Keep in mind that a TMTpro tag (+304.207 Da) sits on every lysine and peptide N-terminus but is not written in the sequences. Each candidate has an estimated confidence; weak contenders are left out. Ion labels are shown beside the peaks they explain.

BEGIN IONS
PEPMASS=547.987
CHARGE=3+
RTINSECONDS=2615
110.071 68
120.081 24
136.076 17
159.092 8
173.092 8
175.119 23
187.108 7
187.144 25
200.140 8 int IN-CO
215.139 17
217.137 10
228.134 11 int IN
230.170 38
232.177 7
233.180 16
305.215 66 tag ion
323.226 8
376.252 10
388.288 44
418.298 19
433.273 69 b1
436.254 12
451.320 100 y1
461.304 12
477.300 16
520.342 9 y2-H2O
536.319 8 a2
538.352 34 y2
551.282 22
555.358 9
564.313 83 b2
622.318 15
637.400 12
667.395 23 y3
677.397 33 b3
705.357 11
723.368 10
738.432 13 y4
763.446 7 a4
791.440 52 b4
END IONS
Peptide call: QMINLAESK
P(correct): 99%
Mods: only the fixed ones; Theoretical neutral mass: 1640.9417 Da; Cleavages seen: 8 of 8; Organism: Homo sapiens; Stretches of unproven order: none

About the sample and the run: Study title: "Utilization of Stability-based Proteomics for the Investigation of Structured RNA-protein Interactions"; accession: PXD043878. Material from Homo sapiens was analysed. Conditions of this sample: strain: LNCaP; material: nuclear lysate. The peptides come from proteins digested with trypsin. Recorded with HCD fragmentation (instrument: Orbitrap Exploris 480).